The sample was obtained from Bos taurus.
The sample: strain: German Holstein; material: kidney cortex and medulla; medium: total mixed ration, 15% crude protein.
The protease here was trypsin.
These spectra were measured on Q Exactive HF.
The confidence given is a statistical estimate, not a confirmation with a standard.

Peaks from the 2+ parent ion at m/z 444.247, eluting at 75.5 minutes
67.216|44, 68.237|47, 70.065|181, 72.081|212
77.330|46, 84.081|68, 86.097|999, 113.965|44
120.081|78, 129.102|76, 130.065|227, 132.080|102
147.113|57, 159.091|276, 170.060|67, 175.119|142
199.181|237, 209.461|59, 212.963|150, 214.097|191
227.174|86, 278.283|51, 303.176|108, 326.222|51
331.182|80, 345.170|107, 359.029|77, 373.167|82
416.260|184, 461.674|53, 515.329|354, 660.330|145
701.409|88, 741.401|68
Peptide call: WWVLGAR
Confidence: high, 99%
Formula: C44H62N12O8
Share of listed intensity explained: 53%
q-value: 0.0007
Matched peaks: immonium V 72.081, immonium L/I 86.097, immonium W 159.091, y1+ 175.119, y3+ 303.176, a2+ 345.170, b2+ 373.167, y4+ 416.260, y5+ 515.329, y6+ 701.409